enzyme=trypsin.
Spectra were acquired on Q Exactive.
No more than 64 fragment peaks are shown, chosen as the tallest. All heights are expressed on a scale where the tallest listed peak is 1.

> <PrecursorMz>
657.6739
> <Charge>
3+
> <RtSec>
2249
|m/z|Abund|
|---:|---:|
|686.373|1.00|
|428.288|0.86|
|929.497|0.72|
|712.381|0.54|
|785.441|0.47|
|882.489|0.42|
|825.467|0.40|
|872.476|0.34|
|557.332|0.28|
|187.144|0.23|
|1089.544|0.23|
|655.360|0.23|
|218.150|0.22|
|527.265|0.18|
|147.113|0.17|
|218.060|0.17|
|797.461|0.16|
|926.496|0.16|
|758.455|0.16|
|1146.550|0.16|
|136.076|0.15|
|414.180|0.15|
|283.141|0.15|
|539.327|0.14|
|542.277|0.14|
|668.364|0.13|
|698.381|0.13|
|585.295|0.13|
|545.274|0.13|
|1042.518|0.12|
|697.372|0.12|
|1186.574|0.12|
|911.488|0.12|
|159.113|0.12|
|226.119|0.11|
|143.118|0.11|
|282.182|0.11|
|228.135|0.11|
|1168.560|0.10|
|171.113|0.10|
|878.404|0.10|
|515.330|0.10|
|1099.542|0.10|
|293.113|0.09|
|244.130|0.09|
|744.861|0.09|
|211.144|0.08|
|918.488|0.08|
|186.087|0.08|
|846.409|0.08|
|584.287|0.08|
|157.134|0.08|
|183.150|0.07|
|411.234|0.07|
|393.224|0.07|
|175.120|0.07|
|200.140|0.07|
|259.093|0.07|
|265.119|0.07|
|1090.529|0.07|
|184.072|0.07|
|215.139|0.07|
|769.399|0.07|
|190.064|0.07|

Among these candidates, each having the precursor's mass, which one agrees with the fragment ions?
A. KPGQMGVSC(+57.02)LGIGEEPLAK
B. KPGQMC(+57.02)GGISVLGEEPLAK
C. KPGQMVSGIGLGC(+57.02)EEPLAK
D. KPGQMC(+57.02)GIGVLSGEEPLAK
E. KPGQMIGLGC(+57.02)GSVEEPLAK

Answer: E
Ion matches (b and y): 9 for A, 7 for B, 9 for C, 7 for D and 19 for E.

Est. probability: 0.99
Ions assigned: 147.11 y1 +K | 218.15 y2 +A | 428.29 y4 +PL | 557.33 y5 +E | 686.37 y6 +E | 785.44 y7 +V | 393.22 y7^2+ | 872.48 y8 +S | 929.50 y9 +G | 1146.55 y11 +GC(+57.02) | 411.23 b4 | 542.28 b5 +M | 655.36 b6 +I | 712.38 b7 +G | 825.47 b8 +L | 882.49 b9 +G | 1042.52 b10 +C(+57.02) | 1099.54 b11 +G | 1186.57 b12 +S | 200.14 y2-H2O | 668.36 y6-H2O | 911.49 y9-H2O | 1168.56 b12-H2O | 797.46 a8 | 143.12 int IG-CO | 171.11 int IG | 183.15 int PL-CO | 186.09 int GQ | 190.06 int GC(+57.02)-CO | 211.14 int PL | 218.06 int GC(+57.02) | 226.12 int GSV-H2O | 228.14 int GLG | 244.13 int GSV | 259.09 int EE | 282.18 int PLA | 283.14 int PGQ | 414.18 int PGQM | 527.27 int PGQMI | 584.29 int PGQMIG